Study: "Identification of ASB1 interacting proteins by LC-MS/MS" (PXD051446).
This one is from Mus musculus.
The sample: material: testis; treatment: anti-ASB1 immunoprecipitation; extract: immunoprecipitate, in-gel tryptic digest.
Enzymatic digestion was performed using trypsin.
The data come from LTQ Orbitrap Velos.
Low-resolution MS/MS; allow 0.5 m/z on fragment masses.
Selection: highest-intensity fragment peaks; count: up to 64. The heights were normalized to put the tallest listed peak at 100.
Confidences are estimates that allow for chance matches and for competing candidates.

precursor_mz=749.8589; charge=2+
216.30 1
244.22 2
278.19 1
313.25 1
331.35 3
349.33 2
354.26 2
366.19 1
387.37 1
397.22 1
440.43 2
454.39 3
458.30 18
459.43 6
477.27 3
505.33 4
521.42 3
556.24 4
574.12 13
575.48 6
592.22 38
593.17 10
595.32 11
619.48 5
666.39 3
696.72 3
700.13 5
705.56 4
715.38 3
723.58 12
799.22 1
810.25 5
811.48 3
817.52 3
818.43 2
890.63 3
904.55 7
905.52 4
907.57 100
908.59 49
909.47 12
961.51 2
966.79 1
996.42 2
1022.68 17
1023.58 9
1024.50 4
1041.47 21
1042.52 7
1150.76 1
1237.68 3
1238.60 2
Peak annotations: 458.30 = y4; 595.32 = y5 +H; 666.39 = y6 +A; 723.58 = y7 +G; 907.57 = y9 +PS; 454.39 = y9++; 1022.68 = y10 +D; 1237.68 = y12 +SK; 619.48 = y12++; 349.33 = b3 +SC[+71.0371]S; 477.27 = b4 +K; 592.22 = b5 +D; 904.55 = b9; 1041.47 = b10 +H; 705.56 = y7-H2O; 574.12 = b5-H2O; 459.43 = y4 13C; 593.17 = b5 13C; 905.52 = b9 13C; 908.59 = y9 13C; 1023.58 = y10 13C; 1042.52 = b10 13C; 1238.60 = y12 13C
Matches:
1) SC[+71.0371]SKDPSGAHPSVR (prob. 0.75)
2) other (prob. 0.25)